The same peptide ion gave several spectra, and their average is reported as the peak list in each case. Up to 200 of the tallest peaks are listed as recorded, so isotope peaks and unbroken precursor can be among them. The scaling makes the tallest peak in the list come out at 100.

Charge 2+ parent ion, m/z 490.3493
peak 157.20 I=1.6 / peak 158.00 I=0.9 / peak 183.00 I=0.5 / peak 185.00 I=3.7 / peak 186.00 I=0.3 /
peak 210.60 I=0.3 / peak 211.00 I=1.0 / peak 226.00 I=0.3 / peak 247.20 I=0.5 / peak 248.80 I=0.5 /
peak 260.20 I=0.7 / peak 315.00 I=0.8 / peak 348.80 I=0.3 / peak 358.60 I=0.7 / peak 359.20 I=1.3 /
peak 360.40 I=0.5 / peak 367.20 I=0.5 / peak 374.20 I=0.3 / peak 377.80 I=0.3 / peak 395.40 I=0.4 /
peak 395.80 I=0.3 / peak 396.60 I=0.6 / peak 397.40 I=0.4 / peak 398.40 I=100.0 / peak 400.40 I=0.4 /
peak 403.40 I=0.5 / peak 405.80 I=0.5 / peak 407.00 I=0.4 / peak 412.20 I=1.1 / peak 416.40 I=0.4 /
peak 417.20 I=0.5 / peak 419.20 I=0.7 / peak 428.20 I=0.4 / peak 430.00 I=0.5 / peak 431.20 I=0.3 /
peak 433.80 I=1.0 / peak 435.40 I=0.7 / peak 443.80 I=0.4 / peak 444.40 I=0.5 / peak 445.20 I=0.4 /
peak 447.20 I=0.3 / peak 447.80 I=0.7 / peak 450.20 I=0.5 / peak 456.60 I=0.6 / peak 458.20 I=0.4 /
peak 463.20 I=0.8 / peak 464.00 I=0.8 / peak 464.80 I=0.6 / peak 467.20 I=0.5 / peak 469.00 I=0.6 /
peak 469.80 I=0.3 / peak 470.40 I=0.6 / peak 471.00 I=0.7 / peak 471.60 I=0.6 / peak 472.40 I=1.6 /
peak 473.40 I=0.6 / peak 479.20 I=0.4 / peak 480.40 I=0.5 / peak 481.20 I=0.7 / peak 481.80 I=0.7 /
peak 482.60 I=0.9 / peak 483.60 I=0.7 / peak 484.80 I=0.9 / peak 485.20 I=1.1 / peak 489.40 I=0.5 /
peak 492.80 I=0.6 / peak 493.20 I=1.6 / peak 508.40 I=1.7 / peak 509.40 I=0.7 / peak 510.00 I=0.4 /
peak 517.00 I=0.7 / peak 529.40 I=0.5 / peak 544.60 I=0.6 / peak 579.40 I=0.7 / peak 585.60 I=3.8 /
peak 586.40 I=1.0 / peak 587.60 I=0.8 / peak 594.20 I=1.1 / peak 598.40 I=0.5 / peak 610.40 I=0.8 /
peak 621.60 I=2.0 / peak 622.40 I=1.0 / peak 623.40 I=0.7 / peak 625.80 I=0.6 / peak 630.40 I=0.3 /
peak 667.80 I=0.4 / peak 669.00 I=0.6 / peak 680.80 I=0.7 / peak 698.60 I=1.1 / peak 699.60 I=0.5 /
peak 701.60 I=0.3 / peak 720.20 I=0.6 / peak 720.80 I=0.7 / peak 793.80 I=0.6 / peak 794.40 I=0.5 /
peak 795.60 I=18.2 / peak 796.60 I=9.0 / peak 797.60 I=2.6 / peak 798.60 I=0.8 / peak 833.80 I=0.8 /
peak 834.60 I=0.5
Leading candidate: LAPLLLVLK, probability 0.99
Formula: C49H90N10O10 | Monoisotopic mass: 978.6841 Da | Bonds covered: 2 of 8 | Residues whose order the peaks leave open: L1-A2, P3-L4, L5-K9
Peak identities: 585.60 is y5+, 795.60 is y7+ +PL, 398.40 is y7++, 185.00 is b2+ +LA, 586.40 is y5+ M+1, 796.60 is y7+ M+1

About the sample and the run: Sample origin: Danio rerio. Ion dissociation was performed by CID. Fragment masses are of low resolution, good to about 0.5 m/z.